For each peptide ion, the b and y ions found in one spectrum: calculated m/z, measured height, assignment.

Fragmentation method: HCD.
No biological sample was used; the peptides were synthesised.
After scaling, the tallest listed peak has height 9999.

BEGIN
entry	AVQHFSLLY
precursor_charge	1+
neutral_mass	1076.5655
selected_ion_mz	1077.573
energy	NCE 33
171.113(925) b2
182.081(81) y1
295.165(315) y2
299.171(2846) b3
436.230(9999) b4
583.299(7719) b5
670.331(6801) b6
779.409(1583) y6
783.415(3564) b7
896.499(1628) b8
907.467(158) y7
END

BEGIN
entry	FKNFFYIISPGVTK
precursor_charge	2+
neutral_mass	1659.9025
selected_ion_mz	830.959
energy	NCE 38
147.113(1611) y1
248.160(4433) y2
276.171(2746) b2
347.229(809) y3
390.214(2690) b3
404.250(930) y4
501.303(9999) y5
537.282(696) b4
537.295(696) b8++
588.335(4455) y6
684.350(296) b5
701.419(1339) y7
814.503(804) y8
847.414(246) b6
960.498(215) b7
977.567(1009) y9
1124.635(450) y10
1271.703(202) y11
1385.746(182) y12
END

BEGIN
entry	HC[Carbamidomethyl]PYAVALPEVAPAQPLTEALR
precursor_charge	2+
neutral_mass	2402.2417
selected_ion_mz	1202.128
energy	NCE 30
175.119(786) y1
298.097(9999) b2
359.240(568) y3
558.213(717) b4
629.250(1734) b5
728.318(2228) b6
799.356(2402) b7
912.440(5048) b8
927.526(357) y8
1095.616(1684) y10
1166.653(1825) y11
1308.641(496) b12
1491.817(6655) y14
1604.901(1164) y15
1675.938(1340) y16
END

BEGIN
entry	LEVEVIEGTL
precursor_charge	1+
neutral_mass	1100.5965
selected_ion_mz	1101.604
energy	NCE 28
132.102(41) y1
233.150(128) y2
243.134(2534) b2
290.171(306) y3
342.202(3613) b3
419.214(446) y4
471.245(7992) b4
532.298(1315) y5
570.313(9999) b5
631.366(528) y6
683.397(3701) b6
760.409(125) y7
812.440(1700) b7
859.477(92) y8
869.461(651) b8
970.509(800) b9
END

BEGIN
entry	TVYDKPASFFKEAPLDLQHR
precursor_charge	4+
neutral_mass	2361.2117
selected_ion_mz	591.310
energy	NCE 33
175.119(9677) y1
201.123(9999) b2
277.164(906) y4++
312.178(2956) y2
439.746(2907) y7++
440.236(3818) y3
475.264(856) y8++
505.253(603) b9++
553.320(4733) y4
603.833(771) y10++
628.676(1080) y16+++
668.347(4267) y5
677.367(1739) y11++
704.361(2213) b6
707.356(2162) b12++
781.432(2057) y6
791.401(1197) b14++
794.418(1905) y13++
829.936(1022) y14++
878.462(9394) y15++
878.484(9394) y7
949.521(2315) y8
1078.564(2025) y9
END

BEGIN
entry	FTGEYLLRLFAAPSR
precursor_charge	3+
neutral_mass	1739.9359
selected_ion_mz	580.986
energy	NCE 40
175.119(2805) y1
180.106(246) y3++
249.123(1360) b2
359.204(872) y3
430.241(947) y4
459.269(572) y8++
501.278(1120) y5
515.811(878) y9++
572.353(1291) y10++
648.346(1299) y6
653.885(2863) y11++
718.406(788) y12++
746.917(9999) y13++
761.430(1246) y7
797.441(4797) y14++
END

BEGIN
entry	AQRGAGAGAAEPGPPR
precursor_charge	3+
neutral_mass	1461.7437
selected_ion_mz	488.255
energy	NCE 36
175.119(442) y1
185.116(310) y3++
200.103(268) b2
213.627(55) y4++
262.153(2646) y5++
271.146(64) b6++
272.172(518) y2
306.664(152) b7++
335.175(591) b8++
356.204(261) b3
362.193(146) y7++
369.224(1078) y3
370.694(419) b9++
413.226(213) b4
426.246(3108) y4
484.263(221) b5
523.299(9999) y5
541.284(606) b6
612.321(621) b7
652.341(695) y6
669.343(2534) b8
696.361(74) y15++
723.378(707) y7
740.380(2756) b9
794.416(71) y8
811.417(1683) b10
851.437(78) y9
940.460(1014) b11
END

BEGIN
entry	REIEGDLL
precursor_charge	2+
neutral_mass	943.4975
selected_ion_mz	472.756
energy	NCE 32
132.102(1931) y1
245.186(362) y2
264.642(42) b4++
286.151(157) b2
293.153(25) b5++
399.235(492) b3
528.278(780) b4
585.299(434) b5
700.326(9999) b6
813.410(1422) b7
END

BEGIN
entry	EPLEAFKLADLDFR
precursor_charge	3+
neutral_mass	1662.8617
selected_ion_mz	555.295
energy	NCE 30
175.119(1324) y1
322.187(9999) y2
437.214(2324) y3
489.274(4729) y8++
550.298(1943) y4
598.327(5214) y10++
662.848(3266) y11++
665.325(5190) y5
719.390(4231) y12++
736.362(7006) y6
849.446(4855) y7
END

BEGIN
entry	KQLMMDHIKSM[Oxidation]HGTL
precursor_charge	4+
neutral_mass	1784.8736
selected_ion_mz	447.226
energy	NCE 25
132.102(3191) y1
233.150(381) y2
257.161(152) b2
347.183(233) y9+++
370.245(445) b3
429.206(148) y11+++
451.742(169) y8++
499.577(353) b12+++
501.285(448) b4
510.581(312) y13+++
518.584(1409) b13+++
520.271(2773) y9++
552.267(9999) b14+++
577.785(410) y10++
643.305(705) y11++
708.825(356) y12++
747.353(220) b6
END

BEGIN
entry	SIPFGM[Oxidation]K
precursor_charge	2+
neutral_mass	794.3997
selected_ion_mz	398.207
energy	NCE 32
147.113(4043) y1
201.123(2197) b2
294.148(1200) y2
298.149(9999) y5++
351.170(4511) y3
498.238(4995) y4
595.291(6908) y5
END

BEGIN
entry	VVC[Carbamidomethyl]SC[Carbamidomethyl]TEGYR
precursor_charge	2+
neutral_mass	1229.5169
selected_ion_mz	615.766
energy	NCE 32
175.119(656) y1
199.144(1947) b2
338.182(186) y2
359.175(523) b3
393.166(129) y6++
395.204(1592) y3
436.682(77) y7++
446.207(58) b4
516.697(1507) y8++
524.246(780) y4
566.232(153) y9++
625.294(1769) y5
785.325(2688) y6
872.357(5478) y7
1032.387(9999) y8
1131.456(637) y9
END

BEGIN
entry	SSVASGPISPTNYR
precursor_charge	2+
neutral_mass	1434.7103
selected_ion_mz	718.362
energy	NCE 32
175.071(1055) b2
175.119(507) y1
274.140(3886) b3
338.182(594) y2
345.177(1570) b4
432.209(415) b5
452.225(348) y3
474.251(1477) y8++
489.230(292) b6
502.762(490) y9++
546.278(171) y10++
553.273(205) y4
581.796(142) y11++
586.283(53) b7
631.330(52) y12++
650.326(6323) y5
699.367(124) b8
737.358(7177) y6
786.399(53) b9
850.442(929) y7
947.495(9999) y8
1004.516(8944) y9
1091.548(9545) y10
1162.585(4255) y11
1261.654(164) y12
END

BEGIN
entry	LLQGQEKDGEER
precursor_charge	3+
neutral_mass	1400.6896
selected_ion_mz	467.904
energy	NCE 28
175.119(370) y1
227.175(1728) b2
304.162(1067) y2
355.234(209) b3
367.177(169) y6++
431.699(164) y7++
433.204(53) y3
490.226(882) y4
495.728(217) y8++
524.239(4616) y9++
588.268(9999) y10++
605.253(1077) y5
644.810(5864) y11++
733.348(633) y6
862.390(454) y7
990.449(114) y8
1047.470(298) y9
END